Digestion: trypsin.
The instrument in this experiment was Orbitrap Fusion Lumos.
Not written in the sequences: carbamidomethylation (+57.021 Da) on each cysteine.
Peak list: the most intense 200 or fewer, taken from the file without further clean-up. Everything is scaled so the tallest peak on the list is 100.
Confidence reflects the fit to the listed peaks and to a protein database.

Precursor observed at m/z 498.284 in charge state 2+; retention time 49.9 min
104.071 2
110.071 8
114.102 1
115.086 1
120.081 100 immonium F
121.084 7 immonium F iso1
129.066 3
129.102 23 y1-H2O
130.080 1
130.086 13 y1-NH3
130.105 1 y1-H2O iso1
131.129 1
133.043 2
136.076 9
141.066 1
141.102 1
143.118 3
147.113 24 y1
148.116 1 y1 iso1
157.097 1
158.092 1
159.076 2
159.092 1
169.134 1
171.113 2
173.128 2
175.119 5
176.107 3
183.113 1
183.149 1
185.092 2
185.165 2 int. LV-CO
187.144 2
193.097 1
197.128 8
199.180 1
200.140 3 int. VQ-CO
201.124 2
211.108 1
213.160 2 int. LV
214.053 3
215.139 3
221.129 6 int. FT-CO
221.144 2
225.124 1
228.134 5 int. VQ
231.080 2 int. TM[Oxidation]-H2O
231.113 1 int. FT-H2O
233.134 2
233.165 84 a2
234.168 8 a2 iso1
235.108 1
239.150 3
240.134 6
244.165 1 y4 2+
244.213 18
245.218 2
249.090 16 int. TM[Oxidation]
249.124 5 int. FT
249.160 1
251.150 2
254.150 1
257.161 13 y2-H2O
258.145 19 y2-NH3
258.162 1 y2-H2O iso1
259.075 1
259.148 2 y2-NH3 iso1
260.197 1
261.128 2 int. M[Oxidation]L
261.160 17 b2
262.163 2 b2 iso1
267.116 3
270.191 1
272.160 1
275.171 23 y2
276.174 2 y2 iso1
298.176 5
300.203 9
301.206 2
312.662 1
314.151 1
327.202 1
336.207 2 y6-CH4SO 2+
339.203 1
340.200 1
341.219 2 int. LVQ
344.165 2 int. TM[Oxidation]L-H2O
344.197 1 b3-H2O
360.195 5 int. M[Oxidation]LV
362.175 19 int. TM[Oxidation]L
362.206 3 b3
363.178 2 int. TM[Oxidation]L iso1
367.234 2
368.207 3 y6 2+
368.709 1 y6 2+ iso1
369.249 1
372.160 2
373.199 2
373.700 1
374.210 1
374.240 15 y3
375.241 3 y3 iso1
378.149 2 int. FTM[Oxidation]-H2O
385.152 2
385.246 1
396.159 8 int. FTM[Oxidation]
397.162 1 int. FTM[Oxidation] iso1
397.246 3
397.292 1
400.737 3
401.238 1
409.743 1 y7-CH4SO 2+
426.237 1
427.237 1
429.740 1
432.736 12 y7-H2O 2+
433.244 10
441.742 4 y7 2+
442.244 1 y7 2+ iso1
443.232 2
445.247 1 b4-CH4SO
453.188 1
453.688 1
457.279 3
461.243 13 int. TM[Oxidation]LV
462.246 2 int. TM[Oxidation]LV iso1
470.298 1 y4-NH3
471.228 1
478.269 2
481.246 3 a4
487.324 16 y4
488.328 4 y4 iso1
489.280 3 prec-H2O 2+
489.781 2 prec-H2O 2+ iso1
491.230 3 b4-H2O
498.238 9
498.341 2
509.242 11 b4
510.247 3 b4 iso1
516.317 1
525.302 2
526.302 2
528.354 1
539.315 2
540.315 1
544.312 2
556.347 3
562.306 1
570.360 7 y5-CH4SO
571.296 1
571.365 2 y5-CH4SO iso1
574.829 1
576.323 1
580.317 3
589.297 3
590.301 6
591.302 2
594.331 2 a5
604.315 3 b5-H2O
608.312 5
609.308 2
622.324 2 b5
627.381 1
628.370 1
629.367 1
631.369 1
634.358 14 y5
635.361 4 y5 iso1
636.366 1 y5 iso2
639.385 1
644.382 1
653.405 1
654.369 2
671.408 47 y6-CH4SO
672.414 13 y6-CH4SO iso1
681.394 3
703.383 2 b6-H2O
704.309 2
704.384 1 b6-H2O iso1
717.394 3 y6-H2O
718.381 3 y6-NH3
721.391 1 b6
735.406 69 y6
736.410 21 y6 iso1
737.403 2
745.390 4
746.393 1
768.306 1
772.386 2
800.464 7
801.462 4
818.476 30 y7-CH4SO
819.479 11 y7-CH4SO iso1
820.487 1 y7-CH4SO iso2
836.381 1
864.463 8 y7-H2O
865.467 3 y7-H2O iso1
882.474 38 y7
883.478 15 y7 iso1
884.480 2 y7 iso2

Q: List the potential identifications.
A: IFTM[Oxidation]LVQK (secure, 99%)

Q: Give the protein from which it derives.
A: Unconventional myosin IB (EHI_110810, C4LUC7), residues 374 to 381.

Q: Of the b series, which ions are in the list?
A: b2, b3, b4, b5 and b6.